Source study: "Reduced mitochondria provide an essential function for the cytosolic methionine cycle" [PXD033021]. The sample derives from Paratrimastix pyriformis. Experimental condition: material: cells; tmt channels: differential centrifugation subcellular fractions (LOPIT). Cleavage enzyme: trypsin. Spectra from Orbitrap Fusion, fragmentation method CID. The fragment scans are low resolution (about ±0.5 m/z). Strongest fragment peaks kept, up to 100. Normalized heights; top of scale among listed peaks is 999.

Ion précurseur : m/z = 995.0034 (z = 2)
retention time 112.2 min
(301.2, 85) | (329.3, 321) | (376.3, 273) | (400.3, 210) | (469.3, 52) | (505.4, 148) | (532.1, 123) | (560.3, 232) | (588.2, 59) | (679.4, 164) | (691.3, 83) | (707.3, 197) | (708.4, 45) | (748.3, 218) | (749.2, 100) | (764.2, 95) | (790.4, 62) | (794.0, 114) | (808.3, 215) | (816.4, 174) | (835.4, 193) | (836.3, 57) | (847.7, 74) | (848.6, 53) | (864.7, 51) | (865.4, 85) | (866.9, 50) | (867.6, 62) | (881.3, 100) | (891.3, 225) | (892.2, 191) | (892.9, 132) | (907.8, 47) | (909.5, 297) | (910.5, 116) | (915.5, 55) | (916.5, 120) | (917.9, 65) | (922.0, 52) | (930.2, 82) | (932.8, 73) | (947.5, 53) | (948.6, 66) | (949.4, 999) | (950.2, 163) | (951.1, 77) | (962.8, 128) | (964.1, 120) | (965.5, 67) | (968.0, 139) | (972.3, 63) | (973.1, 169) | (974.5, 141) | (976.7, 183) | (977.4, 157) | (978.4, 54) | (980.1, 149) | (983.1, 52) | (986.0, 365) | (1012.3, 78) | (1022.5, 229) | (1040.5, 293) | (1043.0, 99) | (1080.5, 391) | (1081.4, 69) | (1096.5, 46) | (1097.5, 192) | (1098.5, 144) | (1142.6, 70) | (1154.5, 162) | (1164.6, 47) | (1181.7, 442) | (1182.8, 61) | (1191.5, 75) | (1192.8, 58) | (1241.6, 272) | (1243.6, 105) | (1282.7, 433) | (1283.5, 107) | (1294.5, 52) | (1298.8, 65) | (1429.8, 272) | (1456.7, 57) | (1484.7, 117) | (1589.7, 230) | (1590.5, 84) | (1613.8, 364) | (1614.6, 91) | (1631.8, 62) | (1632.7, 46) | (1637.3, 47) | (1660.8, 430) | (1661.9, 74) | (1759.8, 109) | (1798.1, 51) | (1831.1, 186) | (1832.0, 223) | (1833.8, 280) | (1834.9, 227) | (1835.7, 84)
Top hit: [TMT6plex]-VAC[Carbamidomethyl]FTTMGGSGWEK[TMT6plex]
How sure: 99%
Precursor error: +1.1 ppm
Protein: TatD-related DNase (PAPYR_7304, A0ABQ8UGM0)
Protein positions: 444-457
Species: Paratrimastix pyriformis
Precursor neutral mass: 1987.992 Da
Residues the ladder does not order: none
Fragment annotation:
376.3,y1
505.4,y2
691.3,y3
748.3,y4
835.4,y5
949.4,y7
1080.5,y8
1181.7,y9
1282.7,y10
1429.8,y11
1589.7,y12
1660.8,y13
329.3,b1
400.3,b2
560.3,b3
707.3,b4
808.3,b5
909.5,b6
1040.5,b7
1097.5,b8
1154.5,b9
1241.6,b10
1298.8,b11
1484.7,b12
1613.8,b13
1164.6,y9-NH3
790.4,b5-H2O
1022.5,b7-H2O
301.2,a1
679.4,a4
1456.7,a12
986.0,p-H2O++
708.4,b4 isotope
749.2,y4 isotope
836.3,y5 isotope
910.5,b6 isotope
1081.4,y8 isotope
1098.5,b8 isotope
1182.8,y9 isotope
1590.5,y12 isotope
1614.6,b13 isotope
1661.9,y13 isotope